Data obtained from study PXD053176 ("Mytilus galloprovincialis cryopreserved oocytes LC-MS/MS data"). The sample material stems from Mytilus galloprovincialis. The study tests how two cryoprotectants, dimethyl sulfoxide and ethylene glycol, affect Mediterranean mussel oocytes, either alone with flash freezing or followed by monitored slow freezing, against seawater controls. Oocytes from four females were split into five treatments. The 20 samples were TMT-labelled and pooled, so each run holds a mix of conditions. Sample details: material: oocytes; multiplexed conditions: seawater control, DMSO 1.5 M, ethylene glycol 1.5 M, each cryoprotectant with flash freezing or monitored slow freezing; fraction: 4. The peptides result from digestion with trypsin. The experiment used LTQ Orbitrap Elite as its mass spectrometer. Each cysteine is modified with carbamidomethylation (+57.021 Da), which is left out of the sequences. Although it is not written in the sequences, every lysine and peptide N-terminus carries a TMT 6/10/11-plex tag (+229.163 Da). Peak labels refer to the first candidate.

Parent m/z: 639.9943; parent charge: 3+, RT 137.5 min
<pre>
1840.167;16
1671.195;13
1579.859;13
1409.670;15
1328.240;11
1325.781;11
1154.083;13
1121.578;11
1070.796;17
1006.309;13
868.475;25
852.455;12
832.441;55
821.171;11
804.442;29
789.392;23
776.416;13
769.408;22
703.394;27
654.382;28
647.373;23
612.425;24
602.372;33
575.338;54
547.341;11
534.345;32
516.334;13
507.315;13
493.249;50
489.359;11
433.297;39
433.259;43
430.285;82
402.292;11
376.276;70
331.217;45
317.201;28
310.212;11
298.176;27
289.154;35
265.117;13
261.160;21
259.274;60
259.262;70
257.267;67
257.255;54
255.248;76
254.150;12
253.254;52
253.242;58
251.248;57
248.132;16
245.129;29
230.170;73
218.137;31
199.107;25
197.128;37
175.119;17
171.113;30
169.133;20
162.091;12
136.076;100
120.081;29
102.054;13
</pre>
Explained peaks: 102.054 -> immonium E | 120.081 -> immonium F | 136.076 -> immonium Y | 230.170 -> whole tag | 331.217 -> b_1 | 376.276 -> y_1 | 433.297 -> y_2 | 516.334 -> y_3-H2O | 534.345 -> y_3 | 547.341 -> a_3 | 575.338 -> b_3 | 647.373 -> y_4-H2O | 703.394 -> b_4 | 776.416 -> y_5-H2O | 804.442 -> a_5 | 832.441 -> b_5
First choice: TPFQEYEEMTGK, probability 0.99
Modified residues: only the fixed ones
Calculated mass: 1916.9596 Da
Error: +0.8 ppm
Explained intensity: 31%
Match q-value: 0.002
Source protein: Vitellinogen open beta-sheet domain-containing protein (MGAL_10B011716, A0A8B6HL13)
Protein's organism: Mytilus galloprovincialis
Order taken from the database: P2-F3, Y6-M9